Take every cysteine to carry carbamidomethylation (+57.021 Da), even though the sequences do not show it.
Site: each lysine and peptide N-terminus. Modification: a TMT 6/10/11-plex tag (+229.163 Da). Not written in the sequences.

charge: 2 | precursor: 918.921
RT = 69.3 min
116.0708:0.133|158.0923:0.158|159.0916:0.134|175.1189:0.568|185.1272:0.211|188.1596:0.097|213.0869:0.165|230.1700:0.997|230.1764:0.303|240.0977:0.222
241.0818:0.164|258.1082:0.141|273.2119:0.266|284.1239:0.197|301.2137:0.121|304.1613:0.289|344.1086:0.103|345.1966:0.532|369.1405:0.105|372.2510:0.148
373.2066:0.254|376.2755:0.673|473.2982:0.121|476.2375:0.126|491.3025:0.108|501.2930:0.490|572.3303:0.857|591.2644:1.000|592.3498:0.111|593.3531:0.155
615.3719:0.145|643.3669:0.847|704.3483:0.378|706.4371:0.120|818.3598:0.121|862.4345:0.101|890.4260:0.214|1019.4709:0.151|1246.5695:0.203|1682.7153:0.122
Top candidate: DMDLWEQQEEER, almost certain
PTMs: only the fixed ones
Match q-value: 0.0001
Neutral mass: 1835.827 Da
Fragment assignments: 175.12 y1, 304.16 y2, 818.36 y6, 1246.57 y9, 345.20 b1, 476.24 b2, 591.26 b3, 704.35 b4, 890.43 b5, 1019.47 b6, 158.09 y1-17, 862.43 a5, 159.09 Imm-W, 230.17 cleaved tag

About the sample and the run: The origin of the sample is Homo sapiens. Recorded for this sample: run type: fraction series; material: cells; fraction: 1. Protease: trypsin. Fragment spectra were generated by HCD and measured on Q Exactive HF.